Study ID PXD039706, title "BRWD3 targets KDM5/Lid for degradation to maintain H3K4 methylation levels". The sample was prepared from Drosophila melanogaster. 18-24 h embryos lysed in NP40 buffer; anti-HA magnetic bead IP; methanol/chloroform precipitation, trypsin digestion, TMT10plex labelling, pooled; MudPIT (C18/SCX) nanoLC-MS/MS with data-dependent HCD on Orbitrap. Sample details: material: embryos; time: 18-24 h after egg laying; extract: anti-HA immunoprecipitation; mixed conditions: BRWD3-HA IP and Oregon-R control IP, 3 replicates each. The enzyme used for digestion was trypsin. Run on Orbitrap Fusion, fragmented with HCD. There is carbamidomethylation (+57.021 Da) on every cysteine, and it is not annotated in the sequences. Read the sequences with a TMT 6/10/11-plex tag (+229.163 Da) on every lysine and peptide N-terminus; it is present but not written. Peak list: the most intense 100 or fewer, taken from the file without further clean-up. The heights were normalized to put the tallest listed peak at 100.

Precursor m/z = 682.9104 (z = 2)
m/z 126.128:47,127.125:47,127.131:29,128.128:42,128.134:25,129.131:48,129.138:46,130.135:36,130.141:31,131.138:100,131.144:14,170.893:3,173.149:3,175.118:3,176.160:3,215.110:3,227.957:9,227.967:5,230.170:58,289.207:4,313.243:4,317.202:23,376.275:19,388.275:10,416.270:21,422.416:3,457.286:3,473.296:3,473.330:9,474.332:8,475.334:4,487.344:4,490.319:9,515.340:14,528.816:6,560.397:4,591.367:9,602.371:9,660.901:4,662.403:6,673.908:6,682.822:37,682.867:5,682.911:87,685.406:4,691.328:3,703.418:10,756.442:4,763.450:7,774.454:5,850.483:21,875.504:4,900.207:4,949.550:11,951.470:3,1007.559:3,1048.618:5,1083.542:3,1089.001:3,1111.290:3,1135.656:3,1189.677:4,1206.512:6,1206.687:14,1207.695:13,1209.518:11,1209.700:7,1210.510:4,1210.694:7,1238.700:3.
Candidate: SVVSTATNK
ID confidence: 0.99
Modified residues: only the fixed ones
Elemental formula: C53[13C]8H107N13[15N]2O19
Calculated monoisotopic mass: 1363.8077 Da
Intensity explained: 79%
Bond coverage: 8 of 8
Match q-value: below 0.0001
Source protein: CTCF (CTCF, Q8TA44)
Protein positions: 122-130
Residues the ladder does not order: none
Peaks accounted for:
131.138  reporter
682.911  prec 2+
230.170  tag ion
129.131  reporter
126.128  reporter
127.125  reporter
129.138  reporter
128.128  reporter
130.135  reporter
130.141  reporter
127.131  reporter
128.134  reporter
317.202  b1
416.270  b2
850.483  y6
376.275  y1
515.340  b3
131.144  reporter
949.550  y7
703.418  b5
388.275  a2
591.367  y3
490.319  y2
602.371  b4
763.450  y5
673.908  prec-H2O 2+
662.403  y4
774.454  b6
1048.618  y8
756.442  b6-H2O
487.344  a3
289.207  a1
875.504  b7
685.406  b5-H2O
473.296  y2-NH3